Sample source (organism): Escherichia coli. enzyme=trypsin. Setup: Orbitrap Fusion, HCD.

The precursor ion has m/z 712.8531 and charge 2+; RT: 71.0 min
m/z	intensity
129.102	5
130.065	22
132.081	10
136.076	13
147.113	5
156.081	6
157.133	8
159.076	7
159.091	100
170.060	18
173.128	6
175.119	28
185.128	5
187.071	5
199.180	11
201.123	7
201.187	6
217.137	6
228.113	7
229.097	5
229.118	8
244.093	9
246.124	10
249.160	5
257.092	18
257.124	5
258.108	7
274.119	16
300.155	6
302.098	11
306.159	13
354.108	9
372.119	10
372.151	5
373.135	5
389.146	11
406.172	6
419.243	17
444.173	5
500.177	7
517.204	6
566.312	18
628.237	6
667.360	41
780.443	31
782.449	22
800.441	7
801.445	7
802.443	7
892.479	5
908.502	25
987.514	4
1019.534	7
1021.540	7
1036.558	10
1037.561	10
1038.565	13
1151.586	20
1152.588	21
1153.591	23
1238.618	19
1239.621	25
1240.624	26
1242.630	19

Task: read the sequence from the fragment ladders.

For the precursor at m/z 712.8531 in charge state 2+, the neutral mass is 1423.692 Da.

The y-ion series, read from the C-terminus, with a start of 19.018 (water plus a proton):
y1 175.119: +156.101 = R
y2 306.159: +131.040 = M
y3 419.243: +113.084 = L/I
y4 566.312: +147.069 = F
y5 667.360: +101.048 = T
y6 780.443: +113.083 = L/I
y7 908.502: +128.059 = Q
y8 1036.558: +128.056 = Q
y9 1151.586: +115.028 = D
y10 1238.618: +87.032 = S
Last y -> MH+ (whole peptide): 186.08 = W

b ladder as read from the N-terminus, with a proton (1.007) as the base:
b2 274.119: +273.112 = a gap, perhaps C(+57.02) + L/I, or S + W
b3 389.146: +115.027 = D
b4 517.204: +128.058 = Q

Spectrum assigned to WSDQQLTFLMR (calc. 1423.692 Da). The masses do not tell L from I, so that choice is not read from the ladders.

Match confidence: very strong
Peak assignments: immonium W (159.091), y1 (175.119), internal DQ (244.093), a2 (246.124), internal QQ (257.124), b2 (274.119), y2 (306.159), internal DQQ (372.151), b3 (389.146), y3 (419.243), b4-NH3 (500.177), b4 (517.204), y4 (566.312), b5-NH3 (628.237), y5 (667.360), y6 (780.443), y7 (908.502), y8-NH3 (1019.534), y8 (1036.558), y8 M+1 (1037.561), y8 M+2 (1038.565), y9 (1151.586), y9 M+1 (1152.588), y9 M+2 (1153.591), y10 (1238.618), y10 M+1 (1239.621), y10 M+2 (1240.624)